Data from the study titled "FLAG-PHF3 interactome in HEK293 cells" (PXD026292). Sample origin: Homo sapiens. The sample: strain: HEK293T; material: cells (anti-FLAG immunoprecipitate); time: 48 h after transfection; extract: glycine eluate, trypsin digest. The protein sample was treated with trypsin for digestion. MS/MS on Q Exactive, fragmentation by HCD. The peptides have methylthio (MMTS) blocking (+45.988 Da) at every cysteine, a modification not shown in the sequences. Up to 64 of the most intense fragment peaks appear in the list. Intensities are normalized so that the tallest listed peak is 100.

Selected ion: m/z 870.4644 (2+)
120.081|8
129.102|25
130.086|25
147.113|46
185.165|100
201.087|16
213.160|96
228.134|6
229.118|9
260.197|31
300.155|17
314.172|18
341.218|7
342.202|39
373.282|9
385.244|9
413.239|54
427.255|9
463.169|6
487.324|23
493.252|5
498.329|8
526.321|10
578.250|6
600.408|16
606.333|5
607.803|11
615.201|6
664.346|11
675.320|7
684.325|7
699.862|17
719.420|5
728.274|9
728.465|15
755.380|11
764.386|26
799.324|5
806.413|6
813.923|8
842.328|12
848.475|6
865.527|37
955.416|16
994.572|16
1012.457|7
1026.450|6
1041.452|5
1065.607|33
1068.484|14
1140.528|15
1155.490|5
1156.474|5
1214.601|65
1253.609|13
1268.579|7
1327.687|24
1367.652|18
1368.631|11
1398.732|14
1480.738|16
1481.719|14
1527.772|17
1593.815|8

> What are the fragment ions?
- 147.113: y1+
- 260.197: y2+
- 373.282: y3+
- 487.324: y4+
- 600.408: y5+
- 728.465: y6+
- 865.527: y7+
- 994.572: y8+
- 1065.607: y9+
- 1214.601: y10+
- 607.803: y10++
- 1327.687: y11+
- 664.346: y11++
- 1398.732: y12+
- 699.862: y12++
- 1527.772: y13+
- 764.386: y13++
- 813.923: y14++
- 213.160: b2+
- 342.202: b3+
- 413.239: b4+
- 526.321: b5+
- 675.320: b6+
- 1012.457: b9+
- 1140.528: b10+
- 1253.609: b11+
- 1367.652: b12+
- 684.325: b12++
- 1480.738: b13+
- 1593.815: b14+
- 129.102: y1-H2O+
- 130.086: y1-NH3+
- 755.380: y13-H2O++
- 185.165: a2+
- 385.244: a4+
- 498.329: a5+
- 201.087: int. EA
- 228.134: int. IN
- 229.118: int. VE
- 300.155: int. VEA
- 314.172: int. EAL
- 341.218: int. INL
- 463.169: int. EALC
- 493.252: int. HQIN

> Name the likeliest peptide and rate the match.
1) LVEALCAEHQINLIK, probability 0.99

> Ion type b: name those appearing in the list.
b2, b3, b4, b5, b6, b9, b10, b11, b12, b13 and b14.

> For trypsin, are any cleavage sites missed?
It has none.

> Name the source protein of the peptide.
Small ribosomal subunit protein eS12 (RPS12, P25398), residues 64 to 78.